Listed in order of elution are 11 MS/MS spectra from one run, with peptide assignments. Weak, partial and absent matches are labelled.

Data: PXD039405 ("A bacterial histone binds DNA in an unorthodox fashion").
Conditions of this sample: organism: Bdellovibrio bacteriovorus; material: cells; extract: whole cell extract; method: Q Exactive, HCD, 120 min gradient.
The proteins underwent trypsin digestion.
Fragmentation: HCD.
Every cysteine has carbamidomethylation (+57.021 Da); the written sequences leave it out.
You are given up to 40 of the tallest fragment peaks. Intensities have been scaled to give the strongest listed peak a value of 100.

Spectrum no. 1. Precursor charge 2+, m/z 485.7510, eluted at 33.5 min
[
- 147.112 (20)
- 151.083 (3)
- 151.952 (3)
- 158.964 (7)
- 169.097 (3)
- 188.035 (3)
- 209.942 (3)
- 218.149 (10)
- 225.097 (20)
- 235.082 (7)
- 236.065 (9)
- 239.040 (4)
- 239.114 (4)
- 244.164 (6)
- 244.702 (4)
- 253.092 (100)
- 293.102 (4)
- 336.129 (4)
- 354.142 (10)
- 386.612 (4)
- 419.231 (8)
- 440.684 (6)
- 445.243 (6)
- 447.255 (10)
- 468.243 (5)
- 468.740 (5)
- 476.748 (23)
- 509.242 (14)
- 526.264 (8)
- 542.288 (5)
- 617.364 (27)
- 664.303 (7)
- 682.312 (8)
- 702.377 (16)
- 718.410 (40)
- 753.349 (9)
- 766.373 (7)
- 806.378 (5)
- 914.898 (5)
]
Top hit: HDTENVKK
Match probability: 25%
Interpreted peaks:
[
- 147.112 (20) (y_1)
- 151.083 (3) (?)
- 151.952 (3) (?)
- 158.964 (7) (?)
- 169.097 (3) (?)
- 188.035 (3) (?)
- 209.942 (3) (?)
- 218.149 (10) (?)
- 225.097 (20) (a_2)
- 235.082 (7) (b_2-H2O)
- 236.065 (9) (?)
- 239.040 (4) (?)
- 239.114 (4) (?)
- 244.164 (6) (?)
- 244.702 (4) (?)
- 253.092 (100) (b_2)
- 293.102 (4) (?)
- 336.129 (4) (b_3-H2O)
- 354.142 (10) (b_3)
- 386.612 (4) (?)
- 419.231 (8) (?)
- 440.684 (6) (?)
- 445.243 (6) (?)
- 447.255 (10) (?)
- 468.243 (5) (?)
- 468.740 (5) (?)
- 476.748 (23) (p-H2O++)
- 509.242 (14) (?)
- 526.264 (8) (?)
- 542.288 (5) (?)
- 617.364 (27) (y_5)
- 664.303 (7) (?)
- 682.312 (8) (?)
- 702.377 (16) (?)
- 718.410 (40) (y_6)
- 753.349 (9) (?)
- 766.373 (7) (?)
- 806.378 (5) (b_7-H2O)
- 914.898 (5) (?)
]

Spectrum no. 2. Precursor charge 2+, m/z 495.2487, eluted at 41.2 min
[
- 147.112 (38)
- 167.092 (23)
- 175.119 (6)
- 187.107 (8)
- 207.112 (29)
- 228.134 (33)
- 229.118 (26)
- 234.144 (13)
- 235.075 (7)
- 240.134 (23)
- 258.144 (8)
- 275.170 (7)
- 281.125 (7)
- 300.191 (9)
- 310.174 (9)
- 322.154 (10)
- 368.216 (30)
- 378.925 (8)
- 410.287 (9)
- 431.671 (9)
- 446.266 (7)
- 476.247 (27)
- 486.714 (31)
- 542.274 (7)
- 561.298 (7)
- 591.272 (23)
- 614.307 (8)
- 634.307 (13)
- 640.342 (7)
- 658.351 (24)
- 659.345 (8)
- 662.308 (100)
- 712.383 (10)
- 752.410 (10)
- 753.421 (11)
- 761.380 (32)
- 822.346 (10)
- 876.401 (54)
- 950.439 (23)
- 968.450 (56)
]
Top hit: unassigned

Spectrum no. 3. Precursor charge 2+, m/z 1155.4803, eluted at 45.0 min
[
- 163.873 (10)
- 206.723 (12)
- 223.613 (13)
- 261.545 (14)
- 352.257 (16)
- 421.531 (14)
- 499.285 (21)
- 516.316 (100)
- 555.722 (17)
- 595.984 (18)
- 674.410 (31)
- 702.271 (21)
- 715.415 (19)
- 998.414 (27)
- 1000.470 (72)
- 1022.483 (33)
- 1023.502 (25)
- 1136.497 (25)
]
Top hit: not identified

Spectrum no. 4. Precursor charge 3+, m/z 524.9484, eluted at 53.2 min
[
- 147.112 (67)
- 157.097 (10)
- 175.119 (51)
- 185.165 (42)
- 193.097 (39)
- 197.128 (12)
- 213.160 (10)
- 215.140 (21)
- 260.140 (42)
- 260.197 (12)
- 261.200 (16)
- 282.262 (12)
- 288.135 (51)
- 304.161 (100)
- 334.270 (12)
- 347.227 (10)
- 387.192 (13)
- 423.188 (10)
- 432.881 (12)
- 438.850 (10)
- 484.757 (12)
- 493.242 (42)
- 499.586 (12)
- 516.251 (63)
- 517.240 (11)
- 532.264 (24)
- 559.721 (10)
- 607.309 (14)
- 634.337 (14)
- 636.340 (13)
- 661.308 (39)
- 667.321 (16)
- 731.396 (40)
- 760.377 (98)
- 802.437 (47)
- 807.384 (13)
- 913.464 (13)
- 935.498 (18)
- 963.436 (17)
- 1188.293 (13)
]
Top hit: no peptide assigned

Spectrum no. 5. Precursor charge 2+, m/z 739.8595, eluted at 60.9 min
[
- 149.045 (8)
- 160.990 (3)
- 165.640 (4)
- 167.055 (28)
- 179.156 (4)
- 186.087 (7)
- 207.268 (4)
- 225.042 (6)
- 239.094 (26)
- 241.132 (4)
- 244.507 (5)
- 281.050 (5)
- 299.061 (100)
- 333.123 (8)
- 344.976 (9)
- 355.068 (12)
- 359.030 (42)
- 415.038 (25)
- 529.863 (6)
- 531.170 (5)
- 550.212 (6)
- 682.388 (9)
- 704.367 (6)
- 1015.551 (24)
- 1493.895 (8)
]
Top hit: GQM(ox)MGGASINQIQK
Match probability: 55%
Interpreted peaks:
[
- 149.045 (8) (?)
- 160.990 (3) (?)
- 165.640 (4) (?)
- 167.055 (28) (?)
- 179.156 (4) (?)
- 186.087 (7) (b_2)
- 207.268 (4) (?)
- 225.042 (6) (?)
- 239.094 (26) (?)
- 241.132 (4) (?)
- 244.507 (5) (?)
- 281.050 (5) (?)
- 299.061 (100) (?)
- 333.123 (8) (b_3)
- 344.976 (9) (?)
- 355.068 (12) (?)
- 359.030 (42) (?)
- 415.038 (25) (?)
- 529.863 (6) (?)
- 531.170 (5) (?)
- 550.212 (6) (?)
- 682.388 (9) (?)
- 704.367 (6) (?)
- 1015.551 (24) (y_10)
- 1493.895 (8) (?)
]

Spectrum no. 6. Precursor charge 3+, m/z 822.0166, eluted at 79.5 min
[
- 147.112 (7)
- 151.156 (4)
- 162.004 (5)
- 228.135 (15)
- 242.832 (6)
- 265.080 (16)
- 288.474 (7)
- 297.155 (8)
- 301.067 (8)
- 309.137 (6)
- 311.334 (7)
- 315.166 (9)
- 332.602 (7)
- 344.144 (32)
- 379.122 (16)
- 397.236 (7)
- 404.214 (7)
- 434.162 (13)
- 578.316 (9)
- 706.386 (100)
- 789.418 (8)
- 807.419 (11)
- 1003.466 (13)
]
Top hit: not identified

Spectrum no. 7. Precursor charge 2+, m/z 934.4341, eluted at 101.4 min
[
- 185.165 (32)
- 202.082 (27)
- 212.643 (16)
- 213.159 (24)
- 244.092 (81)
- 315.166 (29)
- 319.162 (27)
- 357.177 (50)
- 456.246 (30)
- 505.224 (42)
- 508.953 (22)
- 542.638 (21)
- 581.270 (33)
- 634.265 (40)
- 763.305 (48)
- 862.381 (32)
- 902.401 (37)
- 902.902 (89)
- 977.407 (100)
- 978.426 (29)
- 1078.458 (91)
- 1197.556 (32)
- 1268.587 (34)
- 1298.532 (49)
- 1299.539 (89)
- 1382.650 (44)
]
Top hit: no peptide assigned

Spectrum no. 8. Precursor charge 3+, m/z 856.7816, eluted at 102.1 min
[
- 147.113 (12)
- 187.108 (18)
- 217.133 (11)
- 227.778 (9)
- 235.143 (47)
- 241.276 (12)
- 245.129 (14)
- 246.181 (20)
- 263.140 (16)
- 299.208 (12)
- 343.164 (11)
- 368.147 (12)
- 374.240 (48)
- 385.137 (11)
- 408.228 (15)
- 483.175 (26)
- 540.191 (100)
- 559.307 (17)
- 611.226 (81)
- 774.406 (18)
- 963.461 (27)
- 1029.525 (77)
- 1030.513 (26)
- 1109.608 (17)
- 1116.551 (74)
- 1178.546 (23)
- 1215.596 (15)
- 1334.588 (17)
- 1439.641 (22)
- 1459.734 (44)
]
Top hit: none found

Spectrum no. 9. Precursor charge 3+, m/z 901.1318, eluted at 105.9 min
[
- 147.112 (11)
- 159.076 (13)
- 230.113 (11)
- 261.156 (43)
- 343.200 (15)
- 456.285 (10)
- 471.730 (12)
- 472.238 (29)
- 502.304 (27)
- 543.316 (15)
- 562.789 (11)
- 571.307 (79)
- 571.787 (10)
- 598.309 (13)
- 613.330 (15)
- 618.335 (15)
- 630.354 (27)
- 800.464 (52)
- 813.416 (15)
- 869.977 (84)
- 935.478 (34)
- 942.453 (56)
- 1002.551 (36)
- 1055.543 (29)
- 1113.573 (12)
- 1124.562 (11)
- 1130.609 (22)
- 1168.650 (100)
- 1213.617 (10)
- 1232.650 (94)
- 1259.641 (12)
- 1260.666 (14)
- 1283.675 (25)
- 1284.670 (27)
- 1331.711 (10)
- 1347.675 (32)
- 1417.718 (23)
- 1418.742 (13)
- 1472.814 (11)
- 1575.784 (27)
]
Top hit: no confident match

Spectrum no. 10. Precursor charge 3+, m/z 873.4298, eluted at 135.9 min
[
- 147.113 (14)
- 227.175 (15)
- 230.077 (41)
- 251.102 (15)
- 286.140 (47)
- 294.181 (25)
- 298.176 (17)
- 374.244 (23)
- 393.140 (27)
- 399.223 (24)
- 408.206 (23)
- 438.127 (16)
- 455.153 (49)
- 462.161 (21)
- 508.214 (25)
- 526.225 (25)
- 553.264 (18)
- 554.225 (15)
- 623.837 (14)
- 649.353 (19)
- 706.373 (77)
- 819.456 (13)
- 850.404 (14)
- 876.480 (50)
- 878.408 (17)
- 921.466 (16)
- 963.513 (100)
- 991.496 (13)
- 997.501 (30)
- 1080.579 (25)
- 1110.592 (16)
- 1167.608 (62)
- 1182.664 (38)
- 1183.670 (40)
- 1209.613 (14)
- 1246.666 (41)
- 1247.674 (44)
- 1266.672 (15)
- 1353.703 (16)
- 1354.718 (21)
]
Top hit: none found

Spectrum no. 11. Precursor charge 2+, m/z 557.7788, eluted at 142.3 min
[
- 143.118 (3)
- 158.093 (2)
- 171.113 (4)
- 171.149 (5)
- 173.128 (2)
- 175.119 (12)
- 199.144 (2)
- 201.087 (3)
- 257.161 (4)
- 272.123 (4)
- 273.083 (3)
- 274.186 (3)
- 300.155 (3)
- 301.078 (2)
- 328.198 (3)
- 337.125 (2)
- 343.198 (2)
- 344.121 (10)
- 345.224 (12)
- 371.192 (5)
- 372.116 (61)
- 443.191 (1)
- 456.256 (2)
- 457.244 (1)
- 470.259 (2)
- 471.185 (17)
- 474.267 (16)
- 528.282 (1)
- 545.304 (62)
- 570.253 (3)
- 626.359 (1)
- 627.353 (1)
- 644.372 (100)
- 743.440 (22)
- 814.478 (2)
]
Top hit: RPEEETTPR
Match probability: 40%
Interpreted peaks:
[
- 143.118 (3) (?)
- 158.093 (2) (y_1-NH3)
- 171.113 (4) (?)
- 171.149 (5) (?)
- 173.128 (2) (?)
- 175.119 (12) (y_1)
- 199.144 (2) (?)
- 201.087 (3) (?)
- 257.161 (4) (?)
- 272.123 (4) (?)
- 273.083 (3) (?)
- 274.186 (3) (?)
- 300.155 (3) (?)
- 301.078 (2) (?)
- 328.198 (3) (?)
- 337.125 (2) (?)
- 343.198 (2) (?)
- 344.121 (10) (?)
- 345.224 (12) (?)
- 371.192 (5) (?)
- 372.116 (61) (?)
- 443.191 (1) (?)
- 456.256 (2) (y_4-H2O)
- 457.244 (1) (y_4-NH3)
- 470.259 (2) (?)
- 471.185 (17) (?)
- 474.267 (16) (y_4)
- 528.282 (1) (?)
- 545.304 (62) (?)
- 570.253 (3) (?)
- 626.359 (1) (?)
- 627.353 (1) (?)
- 644.372 (100) (?)
- 743.440 (22) (?)
- 814.478 (2) (?)
]